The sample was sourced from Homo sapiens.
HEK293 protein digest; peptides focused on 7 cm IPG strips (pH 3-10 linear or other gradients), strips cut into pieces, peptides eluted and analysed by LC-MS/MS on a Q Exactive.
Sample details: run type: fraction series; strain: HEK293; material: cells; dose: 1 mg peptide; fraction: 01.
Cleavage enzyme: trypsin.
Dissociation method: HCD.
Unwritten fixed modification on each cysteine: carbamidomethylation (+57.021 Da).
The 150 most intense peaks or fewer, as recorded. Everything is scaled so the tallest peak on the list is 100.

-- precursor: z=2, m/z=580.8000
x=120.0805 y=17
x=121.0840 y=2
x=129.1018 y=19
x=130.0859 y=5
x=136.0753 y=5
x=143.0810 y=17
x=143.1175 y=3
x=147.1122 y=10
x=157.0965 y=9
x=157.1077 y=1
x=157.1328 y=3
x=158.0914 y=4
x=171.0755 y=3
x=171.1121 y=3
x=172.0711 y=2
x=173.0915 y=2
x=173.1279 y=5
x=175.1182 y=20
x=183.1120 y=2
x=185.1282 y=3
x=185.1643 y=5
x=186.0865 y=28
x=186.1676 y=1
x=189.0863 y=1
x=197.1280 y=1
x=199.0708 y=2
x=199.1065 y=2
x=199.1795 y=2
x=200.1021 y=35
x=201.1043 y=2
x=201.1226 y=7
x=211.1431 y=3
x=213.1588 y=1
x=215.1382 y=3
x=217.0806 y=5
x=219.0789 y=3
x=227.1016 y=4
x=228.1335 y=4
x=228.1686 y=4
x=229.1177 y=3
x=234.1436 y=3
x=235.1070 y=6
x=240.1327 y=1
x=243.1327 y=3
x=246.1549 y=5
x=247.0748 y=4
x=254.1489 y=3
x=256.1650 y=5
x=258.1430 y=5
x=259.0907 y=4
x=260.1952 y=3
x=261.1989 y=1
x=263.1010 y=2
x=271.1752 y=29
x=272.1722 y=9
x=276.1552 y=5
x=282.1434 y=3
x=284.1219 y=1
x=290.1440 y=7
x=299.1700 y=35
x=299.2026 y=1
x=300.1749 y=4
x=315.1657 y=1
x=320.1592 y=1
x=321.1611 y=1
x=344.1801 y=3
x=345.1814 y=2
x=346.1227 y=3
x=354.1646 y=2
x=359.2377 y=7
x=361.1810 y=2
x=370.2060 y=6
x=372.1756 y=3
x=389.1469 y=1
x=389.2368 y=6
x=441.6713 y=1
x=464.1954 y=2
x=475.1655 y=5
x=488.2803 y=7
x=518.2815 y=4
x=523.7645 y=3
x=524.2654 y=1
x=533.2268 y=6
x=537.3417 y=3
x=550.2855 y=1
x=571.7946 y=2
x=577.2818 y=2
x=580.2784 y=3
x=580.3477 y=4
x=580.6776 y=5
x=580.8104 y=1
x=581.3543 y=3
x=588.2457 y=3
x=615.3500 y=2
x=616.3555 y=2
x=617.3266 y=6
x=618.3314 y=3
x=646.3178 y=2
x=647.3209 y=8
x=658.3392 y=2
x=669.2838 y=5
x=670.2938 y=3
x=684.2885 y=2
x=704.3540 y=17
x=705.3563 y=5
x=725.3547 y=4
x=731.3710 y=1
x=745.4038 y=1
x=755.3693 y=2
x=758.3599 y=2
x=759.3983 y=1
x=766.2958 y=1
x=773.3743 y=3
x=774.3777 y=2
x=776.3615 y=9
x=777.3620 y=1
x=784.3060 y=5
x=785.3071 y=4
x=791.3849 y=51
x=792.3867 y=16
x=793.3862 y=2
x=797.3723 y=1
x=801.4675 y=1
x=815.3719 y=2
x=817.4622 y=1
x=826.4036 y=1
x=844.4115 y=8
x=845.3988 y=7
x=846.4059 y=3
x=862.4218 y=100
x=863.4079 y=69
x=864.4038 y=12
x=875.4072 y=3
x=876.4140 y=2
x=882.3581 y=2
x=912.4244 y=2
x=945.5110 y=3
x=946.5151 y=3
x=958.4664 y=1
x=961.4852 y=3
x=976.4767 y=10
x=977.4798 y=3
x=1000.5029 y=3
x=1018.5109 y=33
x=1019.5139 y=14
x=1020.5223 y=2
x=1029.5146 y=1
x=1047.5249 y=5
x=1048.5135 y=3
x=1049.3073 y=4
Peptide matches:
* [Carbamyl]-VGVASSEELAR	90%
Modifications: carbamylation on the N-terminus
Calculated monoisotopic mass: 1159.5833 Da
Mass error: +1.8 ppm
Explained intensity: 56%
Cleavages seen: 10 of 10
Source protein: Synaptosomal-associated protein 29 (SNAP29, O95721)
Protein's organism: Homo sapiens
Precursor neutral mass: 1159.585 Da
Identified fragments: y8 at 862.4218, y7 at 791.3849, b2 at 200.1021, b3 at 299.1700, y10 at 1018.5109, a3 at 271.1752, y1 at 175.1182, int. GV-CO at 129.1018, b1 at 143.0810, y6 at 704.3540, y7 iso1 at 792.3867, y10 iso1 at 1019.5139, int. GV at 157.0965, y8-H2O at 844.4115, y4 at 488.2803, y8-NH3 at 845.3988, y3 at 359.2377, y5 at 617.3266, b4 at 370.2060, y2 at 246.1549, int. VAS at 258.1430, y6 iso1 at 705.3563, int. SE at 217.0806, y1-NH3 at 158.0914, int. EE at 259.0907, int. GVA at 228.1335, b3 iso1 at 300.1749, int. EL-CO at 215.1382, int. VA-CO at 143.1175, int. SEE at 346.1227, int. LA at 185.1282, int. LA-CO at 157.1328, y9 at 961.4852, int. EL at 243.1327, int. EEL at 372.1756, int. VA at 171.1121, y7-H2O at 773.3743, y10-H2O at 1000.5029, y5 iso1 at 618.3314, y8-NH3 iso1 at 846.4059, int. EEL-H2O at 354.1646, int. SE-H2O at 199.0708, p-H2O++ at 571.7946, y7 iso2 at 793.3862, y10 iso2 at 1020.5223, b2 iso1 at 201.1043, y7-H2O iso1 at 774.3777, y1-H2O at 157.1077, int. GVAS at 315.1657, int. SE-CO at 189.0863, int. VAS-H2O at 240.1327